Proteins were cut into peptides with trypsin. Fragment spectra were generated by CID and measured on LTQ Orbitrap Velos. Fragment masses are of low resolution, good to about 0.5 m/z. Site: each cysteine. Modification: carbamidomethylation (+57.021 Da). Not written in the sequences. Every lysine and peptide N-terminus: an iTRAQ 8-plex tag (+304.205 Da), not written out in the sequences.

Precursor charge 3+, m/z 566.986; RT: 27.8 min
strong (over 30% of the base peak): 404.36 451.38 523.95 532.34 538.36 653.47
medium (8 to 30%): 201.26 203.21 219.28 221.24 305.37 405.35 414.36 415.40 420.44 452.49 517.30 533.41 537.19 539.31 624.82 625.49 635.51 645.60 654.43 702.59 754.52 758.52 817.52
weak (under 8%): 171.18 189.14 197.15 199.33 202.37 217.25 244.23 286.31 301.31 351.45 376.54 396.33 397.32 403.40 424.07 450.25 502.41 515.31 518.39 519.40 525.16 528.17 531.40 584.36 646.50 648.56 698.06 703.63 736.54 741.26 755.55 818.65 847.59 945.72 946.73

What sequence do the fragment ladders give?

The neutral mass of the precursor (m/z 566.986, 3+) is 1697.936 Da.

y series, read from the C-terminus, starting from water plus a proton (19.018):
y1 451.38: +432.36 = K(+304.21)
y2 538.36: +86.98 = S
y3 653.47: +115.11 = D
y4 754.52: +101.05 = T
MH+ minus the last y ion: 944.42 = a stretch that the mass alone does not identify

The b series is read from the N-terminus and starts from a proton (1.007):
b1 404.36: +403.35 = V with the terminal +304.21
b2 532.34: +127.98 = Q
b3 645.60: +113.26 = L/I
b4 702.59: +56.99 = G
b5 817.52: +114.93 = D
b6 945.72: +128.20 = Q

Record: peptide VQLGDQTDSK, matched; mass 1697.941 Da, calculated. The mass differences alone cannot distinguish L from I.

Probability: 0.99
Fragment matches:
404.36,b1
405.35,b1+i
451.38,y1
452.49,y1+i
523.95,b7^2
532.34,b2
533.41,b2+i
538.36,y2
539.31,y2+i
584.36,y8^2
624.82,b9^2
635.51,y3-18
645.60,b3
646.50,b3+i
648.56,y9^2
653.47,y3
654.43,y3+i
702.59,b4
703.63,b4+i
736.54,y4-18
754.52,y4
755.55,y4+i
817.52,b5
818.65,b5+i
945.72,b6
946.73,b6+i